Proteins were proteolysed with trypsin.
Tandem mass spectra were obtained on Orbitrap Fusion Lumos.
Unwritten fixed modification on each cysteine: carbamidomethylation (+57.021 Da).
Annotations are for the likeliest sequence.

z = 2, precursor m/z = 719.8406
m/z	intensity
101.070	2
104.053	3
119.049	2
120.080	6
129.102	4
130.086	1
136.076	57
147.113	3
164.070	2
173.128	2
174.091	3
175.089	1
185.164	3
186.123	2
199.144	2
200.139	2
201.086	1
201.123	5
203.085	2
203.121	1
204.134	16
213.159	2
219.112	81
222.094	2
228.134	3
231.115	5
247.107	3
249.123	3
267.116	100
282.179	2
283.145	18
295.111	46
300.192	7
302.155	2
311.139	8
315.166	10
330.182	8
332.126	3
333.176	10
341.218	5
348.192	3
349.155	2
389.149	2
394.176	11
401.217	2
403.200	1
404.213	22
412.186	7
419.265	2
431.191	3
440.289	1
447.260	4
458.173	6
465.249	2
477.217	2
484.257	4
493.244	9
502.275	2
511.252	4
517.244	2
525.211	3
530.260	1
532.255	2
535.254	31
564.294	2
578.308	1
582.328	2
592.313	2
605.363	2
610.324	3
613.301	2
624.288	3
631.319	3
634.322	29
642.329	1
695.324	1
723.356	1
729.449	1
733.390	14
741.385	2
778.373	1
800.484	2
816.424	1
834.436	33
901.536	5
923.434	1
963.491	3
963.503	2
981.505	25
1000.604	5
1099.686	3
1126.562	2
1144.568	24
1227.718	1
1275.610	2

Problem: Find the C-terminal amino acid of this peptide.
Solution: Lysine, i.e. K.

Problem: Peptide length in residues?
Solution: It has 12 residues.

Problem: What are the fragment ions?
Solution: 104.053 [imm(M)]; 120.080 [imm(F)]; 129.102 [y(1)-18]; 130.086 [y(1)-17]; 136.076 [imm(Y)]; 147.113 [y(1)]; 173.128 [TV-28 internal]; 175.089 [MA-28 internal]; 186.123 [y(2)-18]; 199.144 [VV internal]; 201.086 [AE internal]; 201.123 [TV internal]; 203.085 [MA internal]; 203.121 [VM-28 internal]; 204.134 [y(2)]; 231.115 [VM internal]; 249.123 [FT internal]; 267.116 [a(2)]; 282.179 [TVV-18 internal]; 283.145 [YF-28 internal]; 295.111 [b(2)]; 300.192 [TVV internal]; 302.155 [VMA internal]; 311.139 [YF internal]; 315.166 [y(3)-18]; 330.182 [VVM internal]; 332.126 [MAE internal]; 333.176 [y(3)]; 348.192 [FTV internal]; 389.149 [MAEG internal]; 394.176 [YFT-18 internal]; 404.213 [y(4)]; 412.186 [YFT internal]; 447.260 [FTVV internal]; 458.173 [b(3)]; 511.252 [YFTV internal]; 517.244 [y(5)-18]; 535.254 [y(5)]; 634.322 [y(6)]; 733.390 [y(7)]; 816.424 [y(8)-18]; 834.436 [y(8)]; 963.491 [y(9)-18]; 981.505 [y(9)]; 1126.562 [y(10)-18]; 1144.568 [y(10)]; 1275.610 [y(11)]

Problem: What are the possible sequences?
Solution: YMYFTVVMAEGK (confidence 99%)

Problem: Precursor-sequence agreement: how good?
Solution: The theoretical m/z is 719.8409, which gives an error of -0.4 ppm.

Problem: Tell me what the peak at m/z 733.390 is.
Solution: The ion y(7) gives the peak at m/z 733.390; it corresponds to the last 7 residues (VVMAEGK), charge 1+.

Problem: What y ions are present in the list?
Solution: y1, y2, y3, y4, y5, y6, y7, y8, y9, y10 and y11.